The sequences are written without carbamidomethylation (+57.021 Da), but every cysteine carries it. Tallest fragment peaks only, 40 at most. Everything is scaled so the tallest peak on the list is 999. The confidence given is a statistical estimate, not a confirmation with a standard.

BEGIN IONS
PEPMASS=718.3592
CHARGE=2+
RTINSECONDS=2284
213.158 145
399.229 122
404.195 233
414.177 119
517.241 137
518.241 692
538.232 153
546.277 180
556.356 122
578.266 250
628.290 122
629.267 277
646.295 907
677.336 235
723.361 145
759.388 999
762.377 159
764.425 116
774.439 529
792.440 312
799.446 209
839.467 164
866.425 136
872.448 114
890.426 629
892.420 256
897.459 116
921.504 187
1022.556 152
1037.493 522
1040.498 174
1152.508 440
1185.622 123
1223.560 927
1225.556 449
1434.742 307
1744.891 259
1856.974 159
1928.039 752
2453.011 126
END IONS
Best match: VIADFMIQGGCPK
Posterior probability: 99%
Other contenders: -
Elemental formula: C63H102N16O18S2; Calculated monoisotopic mass: 1434.6999 Da; Precursor mass error: +2.7 ppm
Annotation:
b2	213.158
b4	399.229
y3	404.195
y5	518.241
y6-17	629.267
y6	646.295
b6	677.336
y7	759.388
y8	890.426
y9	1037.493
y10	1152.508
y11	1223.560

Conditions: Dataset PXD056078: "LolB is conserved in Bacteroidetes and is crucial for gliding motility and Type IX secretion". Derived from Flavobacterium johnsoniae. Cleavage enzyme: trypsin. Data were collected on timsTOF Pro.